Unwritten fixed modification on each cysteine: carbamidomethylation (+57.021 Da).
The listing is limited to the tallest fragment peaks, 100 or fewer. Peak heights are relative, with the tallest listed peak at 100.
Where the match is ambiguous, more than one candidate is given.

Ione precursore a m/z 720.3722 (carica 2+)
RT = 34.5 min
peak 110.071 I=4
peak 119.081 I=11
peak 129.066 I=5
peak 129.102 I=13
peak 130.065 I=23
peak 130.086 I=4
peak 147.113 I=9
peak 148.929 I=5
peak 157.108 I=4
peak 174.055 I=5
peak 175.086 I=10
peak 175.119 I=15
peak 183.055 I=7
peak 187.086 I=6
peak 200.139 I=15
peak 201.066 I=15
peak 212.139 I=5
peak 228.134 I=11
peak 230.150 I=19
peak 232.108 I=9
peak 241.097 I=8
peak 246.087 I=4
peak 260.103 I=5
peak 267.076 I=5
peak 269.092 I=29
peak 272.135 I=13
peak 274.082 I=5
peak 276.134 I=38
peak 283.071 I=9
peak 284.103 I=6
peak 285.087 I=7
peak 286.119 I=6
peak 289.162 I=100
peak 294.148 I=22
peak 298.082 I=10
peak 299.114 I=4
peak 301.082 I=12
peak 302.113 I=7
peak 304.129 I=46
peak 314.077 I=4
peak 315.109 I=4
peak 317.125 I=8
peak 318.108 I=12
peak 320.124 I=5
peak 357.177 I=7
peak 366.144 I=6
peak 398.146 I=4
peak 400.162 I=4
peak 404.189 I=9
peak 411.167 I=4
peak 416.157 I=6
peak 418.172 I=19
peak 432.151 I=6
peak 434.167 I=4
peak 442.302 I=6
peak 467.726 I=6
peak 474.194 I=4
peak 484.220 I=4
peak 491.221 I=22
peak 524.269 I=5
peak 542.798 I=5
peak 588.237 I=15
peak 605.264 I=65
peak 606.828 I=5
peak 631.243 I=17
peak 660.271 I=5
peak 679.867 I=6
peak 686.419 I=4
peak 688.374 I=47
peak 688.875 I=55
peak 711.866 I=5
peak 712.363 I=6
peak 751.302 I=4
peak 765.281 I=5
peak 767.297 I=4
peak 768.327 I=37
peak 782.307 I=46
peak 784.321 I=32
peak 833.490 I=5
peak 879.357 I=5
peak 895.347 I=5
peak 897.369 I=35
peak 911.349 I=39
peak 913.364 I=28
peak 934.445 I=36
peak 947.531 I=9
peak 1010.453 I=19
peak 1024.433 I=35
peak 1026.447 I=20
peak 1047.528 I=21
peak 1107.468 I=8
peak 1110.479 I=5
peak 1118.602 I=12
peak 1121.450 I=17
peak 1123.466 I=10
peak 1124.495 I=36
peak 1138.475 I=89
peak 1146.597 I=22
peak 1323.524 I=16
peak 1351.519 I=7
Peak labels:
y1-H2O 129.10
y1-NH3 130.09
y1 147.11
y2-CH4SO 230.15
y2 294.15
y4-CH4SO 442.30
b8^2+ 467.73
b9^2+ 524.27
precursor-CH4SO^2+ 688.37
precursor-CH4SO^2+ iso1 688.88
precursor-NH3^2+ 711.87
precursor-NH3^2+ iso1 712.36
b8 934.45
b9 1047.53
a10 1118.60
b10 1146.60
Potential peptides:
- RPGLMYTDLVM(+15.99)K (confidence 90%)
Calculated mass: 1438.7312 Da | Error: -1.0 ppm | Share of listed intensity explained: 19% | Bonds covered: 4 of 11 | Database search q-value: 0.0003 | Observed mass: 1438.730 Da | Order not shown by the fragments: R1-D8

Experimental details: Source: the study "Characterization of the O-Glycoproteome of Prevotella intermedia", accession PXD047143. The sample was obtained from Prevotella intermedia ATCC 25611 = DSM 20706. Sample conditions: strain: ATCC 25611. enzyme=trypsin. Tandem mass spectra were obtained on Orbitrap Fusion Lumos.